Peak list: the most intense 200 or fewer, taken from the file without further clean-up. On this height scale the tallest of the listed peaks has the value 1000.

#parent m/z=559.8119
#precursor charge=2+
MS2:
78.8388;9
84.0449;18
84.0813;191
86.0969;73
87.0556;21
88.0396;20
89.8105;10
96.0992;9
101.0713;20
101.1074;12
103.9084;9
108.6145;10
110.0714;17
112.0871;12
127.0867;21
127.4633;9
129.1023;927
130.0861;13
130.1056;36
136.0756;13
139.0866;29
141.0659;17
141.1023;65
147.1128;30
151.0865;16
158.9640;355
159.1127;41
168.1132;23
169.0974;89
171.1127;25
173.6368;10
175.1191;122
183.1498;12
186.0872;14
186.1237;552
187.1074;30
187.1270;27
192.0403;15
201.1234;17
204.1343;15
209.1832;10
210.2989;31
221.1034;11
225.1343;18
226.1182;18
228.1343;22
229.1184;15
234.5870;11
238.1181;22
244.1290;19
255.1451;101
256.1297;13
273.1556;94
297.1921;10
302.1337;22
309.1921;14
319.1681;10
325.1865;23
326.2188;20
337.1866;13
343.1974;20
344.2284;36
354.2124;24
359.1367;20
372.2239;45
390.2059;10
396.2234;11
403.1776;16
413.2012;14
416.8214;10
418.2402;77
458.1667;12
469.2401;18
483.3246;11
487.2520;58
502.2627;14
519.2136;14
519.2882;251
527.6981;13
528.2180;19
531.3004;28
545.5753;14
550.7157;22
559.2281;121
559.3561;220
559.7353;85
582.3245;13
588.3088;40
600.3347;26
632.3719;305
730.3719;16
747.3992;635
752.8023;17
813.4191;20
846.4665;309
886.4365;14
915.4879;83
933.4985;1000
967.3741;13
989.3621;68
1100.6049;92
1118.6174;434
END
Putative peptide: GKSVDITGSVR
Conf.: firm
Modified residues: none | Protein: Peptide/opine/nickel ABC uptake transporter, substrate-binding protein (NCAV_0776, A0A2K5AQR5) | Location: 711-721 | Organism: Candidatus Nitrosocaldus | Neutral mass: 1117.609 Da
Assignments:
84.0813	immonium K-NH3
86.0969	immonium L/I
88.0396	immonium D
101.1074	immonium K
112.0871	immonium R-NH3
159.1127	int. SV-CO
168.1132	b2-H2O
169.0974	b2-NH3
175.1191	y1
186.1237	b2
187.1074	int. SV
187.1270	b2 isotope
201.1234	int. DI-CO
229.1184	int. DI
244.1290	b5^2+
255.1451	b3-H2O
256.1297	b3-NH3
273.1556	b3
302.1337	int. SVD
344.2284	a4
354.2124	b4-H2O
372.2239	b4
418.2402	y4
469.2401	b5-H2O
487.2520	b5
502.2627	y5-NH3
519.2882	y5
531.3004	y10^2+
582.3245	b6-H2O
600.3347	b6
632.3719	y6
730.3719	y7-NH3
747.3992	y7
846.4665	y8
915.4879	y9-H2O
933.4985	y9
1118.6174	prec

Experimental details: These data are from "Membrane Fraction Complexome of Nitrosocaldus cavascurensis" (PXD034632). Organism: Candidatus Nitrosocaldus cavascurensis. Conditions of this sample: material: cell membrane fraction; medium: freshwater medium with 1 mM ammonium chloride and 1 mM pyruvate; setting: bioreactor batch culture at 68 °C, pH 7.0; extract: n-dodecyl-beta-D-maltoside solubilized membrane proteins, blue-native PAGE gel bands. The protease used was trypsin. Recorded on Q Exactive HF. Processing: isotope clusters collapsed and converted to charge 1; other peaks left as measured.